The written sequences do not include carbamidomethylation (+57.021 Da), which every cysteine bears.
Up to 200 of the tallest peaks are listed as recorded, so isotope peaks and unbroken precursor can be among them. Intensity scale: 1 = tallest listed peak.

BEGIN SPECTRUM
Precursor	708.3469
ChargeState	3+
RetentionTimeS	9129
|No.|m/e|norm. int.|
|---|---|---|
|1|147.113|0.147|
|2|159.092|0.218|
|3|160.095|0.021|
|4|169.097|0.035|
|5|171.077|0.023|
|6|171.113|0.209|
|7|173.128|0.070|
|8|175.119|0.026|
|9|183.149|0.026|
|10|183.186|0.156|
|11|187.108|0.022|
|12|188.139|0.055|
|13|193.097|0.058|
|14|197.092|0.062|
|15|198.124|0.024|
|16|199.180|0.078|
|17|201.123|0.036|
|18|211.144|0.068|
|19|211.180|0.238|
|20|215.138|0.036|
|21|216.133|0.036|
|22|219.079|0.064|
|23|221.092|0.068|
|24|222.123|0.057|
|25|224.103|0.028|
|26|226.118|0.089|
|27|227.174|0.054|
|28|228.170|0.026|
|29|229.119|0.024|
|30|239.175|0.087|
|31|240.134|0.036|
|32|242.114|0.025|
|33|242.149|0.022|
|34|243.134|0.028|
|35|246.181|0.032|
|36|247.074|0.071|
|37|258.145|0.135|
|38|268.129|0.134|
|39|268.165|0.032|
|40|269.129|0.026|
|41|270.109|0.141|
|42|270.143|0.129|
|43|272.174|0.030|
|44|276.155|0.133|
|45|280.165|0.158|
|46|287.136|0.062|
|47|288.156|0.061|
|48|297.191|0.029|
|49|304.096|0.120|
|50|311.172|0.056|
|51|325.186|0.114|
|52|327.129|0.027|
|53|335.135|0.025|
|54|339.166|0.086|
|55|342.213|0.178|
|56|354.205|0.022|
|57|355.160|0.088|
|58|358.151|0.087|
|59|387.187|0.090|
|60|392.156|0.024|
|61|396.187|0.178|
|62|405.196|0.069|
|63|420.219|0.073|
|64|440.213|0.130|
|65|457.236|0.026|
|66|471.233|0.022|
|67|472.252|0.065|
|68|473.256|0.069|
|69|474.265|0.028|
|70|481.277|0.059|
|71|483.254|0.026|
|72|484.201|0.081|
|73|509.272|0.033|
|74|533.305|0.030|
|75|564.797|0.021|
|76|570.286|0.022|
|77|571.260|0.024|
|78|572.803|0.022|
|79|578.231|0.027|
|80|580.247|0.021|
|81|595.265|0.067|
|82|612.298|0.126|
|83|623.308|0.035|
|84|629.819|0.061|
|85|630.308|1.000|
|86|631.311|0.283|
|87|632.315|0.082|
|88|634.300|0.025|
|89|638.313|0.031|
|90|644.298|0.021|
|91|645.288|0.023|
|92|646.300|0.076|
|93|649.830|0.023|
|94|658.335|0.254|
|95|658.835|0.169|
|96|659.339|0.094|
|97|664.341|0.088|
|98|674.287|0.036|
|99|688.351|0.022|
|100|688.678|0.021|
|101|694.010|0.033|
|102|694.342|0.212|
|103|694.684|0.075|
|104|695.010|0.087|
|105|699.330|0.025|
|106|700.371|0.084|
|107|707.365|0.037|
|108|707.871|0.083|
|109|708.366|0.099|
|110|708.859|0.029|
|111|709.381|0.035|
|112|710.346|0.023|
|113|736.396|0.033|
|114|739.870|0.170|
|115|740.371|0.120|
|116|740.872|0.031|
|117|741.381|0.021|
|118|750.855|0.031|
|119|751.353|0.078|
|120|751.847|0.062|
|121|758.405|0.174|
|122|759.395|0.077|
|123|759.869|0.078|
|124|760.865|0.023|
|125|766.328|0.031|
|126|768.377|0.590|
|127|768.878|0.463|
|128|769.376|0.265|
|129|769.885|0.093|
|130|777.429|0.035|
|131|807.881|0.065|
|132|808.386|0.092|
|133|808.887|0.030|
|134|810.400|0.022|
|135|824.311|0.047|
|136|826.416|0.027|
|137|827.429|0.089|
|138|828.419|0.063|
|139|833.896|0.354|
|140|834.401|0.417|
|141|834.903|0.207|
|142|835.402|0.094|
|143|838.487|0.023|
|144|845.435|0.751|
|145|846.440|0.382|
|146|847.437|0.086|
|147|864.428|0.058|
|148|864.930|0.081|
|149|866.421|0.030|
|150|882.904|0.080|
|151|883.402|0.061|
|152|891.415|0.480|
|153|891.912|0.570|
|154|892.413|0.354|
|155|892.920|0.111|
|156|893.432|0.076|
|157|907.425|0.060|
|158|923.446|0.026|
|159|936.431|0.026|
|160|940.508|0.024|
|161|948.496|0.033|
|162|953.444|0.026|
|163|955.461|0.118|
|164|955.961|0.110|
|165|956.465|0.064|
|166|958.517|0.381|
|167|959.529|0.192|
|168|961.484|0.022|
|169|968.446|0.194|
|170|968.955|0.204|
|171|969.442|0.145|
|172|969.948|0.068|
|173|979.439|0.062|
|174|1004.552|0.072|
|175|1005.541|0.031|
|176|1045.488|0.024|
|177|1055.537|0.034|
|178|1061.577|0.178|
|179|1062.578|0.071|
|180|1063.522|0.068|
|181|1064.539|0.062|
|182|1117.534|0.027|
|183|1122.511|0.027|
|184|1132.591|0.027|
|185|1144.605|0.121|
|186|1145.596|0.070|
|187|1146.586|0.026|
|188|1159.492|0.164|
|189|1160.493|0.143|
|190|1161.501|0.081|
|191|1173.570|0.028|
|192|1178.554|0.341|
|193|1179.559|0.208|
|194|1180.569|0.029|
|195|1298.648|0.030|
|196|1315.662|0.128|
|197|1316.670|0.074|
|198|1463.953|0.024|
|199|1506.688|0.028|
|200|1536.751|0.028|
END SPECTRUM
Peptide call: [Carbamyl]-GLKDMGYGNWISKPQEEK [0.98]
PTMs: carbamylation on the N-terminus; Molecular formula: C93H143N25O30S; Calculated monoisotopic mass: 2122.0153 Da; Precursor mass error: +1.7 ppm; Share of listed intensity explained: 58%; Cleavages seen: 15 of 17; Protein: Double-stranded RNA-specific adenosine deaminase (ADAR, P55265); Location: 1202-1219; Species: Homo sapiens; Neutral mass: 2122.019 Da
Ions assigned: {"630.308": "y5+", "845.435": "y7+", "768.377": "y13++", "891.912": "y15++ iso1", "891.415": "y15++", "768.878": "y13++ iso1", "834.401": "y14++ iso1", "846.440": "y7+ iso1", "958.517": "y8+", "833.896": "y14++", "892.413": "y15++ iso2", "631.311": "y5+ iso1", "769.376": "y13++ iso2", "658.335": "y11++", "159.092": "W immonium", "834.903": "y14++ iso2", "342.213": "b3+", "758.405": "y6+", "739.870": "y12++", "658.835": "y11++ iso1", "147.113": "y1+", "258.145": "y2-H2O+", "276.155": "y2+", "440.213": "b4-NH3+", "1315.662": "y11+", "612.298": "y5-H2O+", "1144.605": "y9+", "740.371": "y12++ iso1", "304.096": "int(DMG)", "955.461": "y16++", "325.186": "b3-NH3+", "892.920": "y15++ iso3", "955.961": "y16++ iso1", "835.402": "y14++ iso3", "659.339": "y11++ iso2", "387.187": "y3-H2O+", "827.429": "y7-H2O+", "226.118": "int(PQ)", "355.160": "int(PQE)", "358.151": "int(GNW)", "847.437": "y7+ iso2", "632.315": "y5+ iso2", "484.201": "int(PQEE)", "882.904": "y15-NH3++", "759.869": "y13-NH3++", "1316.670": "y11+ iso1", "247.074": "int(DM)", "173.128": "int(IS-CO)", "405.196": "y3+", "221.092": "int(GY)", "219.079": "int(DM-CO)", "956.465": "y16++ iso2", "629.819": "y10++", "883.402": "y15-NH3++ iso1", "193.097": "int(GY-CO)", "188.139": "int(SK-CO)", "216.133": "int(SK)", "201.123": "int(IS)", "740.872": "y12++ iso2", "1298.648": "y11-NH3+", "457.236": "b4+", "483.254": "int(KPQE)", "335.135": "int(YGN)", "940.508": "y8-H2O+", "198.124": "int(PQ-CO)", "392.156": "int(GYGN)", "471.233": "int(GNWI)", "572.803": "y9++", "741.381": "y12++ iso3", "160.095": "W immonium iso1"}

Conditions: In terms of species, the sample is from Homo sapiens. Conditions of this sample: strain: LoVo. Enzyme: trypsin. Precursors were fragmented using HCD.